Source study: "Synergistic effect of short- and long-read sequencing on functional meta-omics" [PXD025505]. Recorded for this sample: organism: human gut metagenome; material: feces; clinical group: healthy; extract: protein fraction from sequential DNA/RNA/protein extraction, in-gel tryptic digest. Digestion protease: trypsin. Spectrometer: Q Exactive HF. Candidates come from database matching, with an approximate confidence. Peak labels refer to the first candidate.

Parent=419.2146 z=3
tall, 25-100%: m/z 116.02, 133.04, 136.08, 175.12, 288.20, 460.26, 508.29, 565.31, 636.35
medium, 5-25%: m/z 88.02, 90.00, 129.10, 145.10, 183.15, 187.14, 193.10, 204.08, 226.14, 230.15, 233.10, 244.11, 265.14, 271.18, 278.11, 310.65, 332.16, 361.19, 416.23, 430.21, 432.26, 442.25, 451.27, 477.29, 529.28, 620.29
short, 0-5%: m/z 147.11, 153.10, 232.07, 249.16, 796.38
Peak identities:
175.12: y1
288.20: y2
451.27: y3
226.14: y3²⁺
508.29: y4
565.31: y5
636.35: y6
796.38: y7
230.15: b2
361.19: b3
460.26: b4
620.29: b5
310.65: b5²⁺
271.18: y2-NH3
442.25: b4-H2O
432.26: a4
204.08: C(cam)A-CO internal
232.07: C(cam)A internal
233.10: TM internal
278.11: GGY internal
332.16: TMV internal
133.04: C(cam) immonium
136.08: Y immonium
Sequence: KTMVC(cam)AGGYIR 99%
PTMs: carbamidomethylation on C5
Calculated monoisotopic mass: 1254.6213 Da
Precursor mass error: +0.5 ppm
Explained intensity: 77%
Bond coverage: 9 of 10
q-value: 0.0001
Measured neutral mass: 1254.622 Da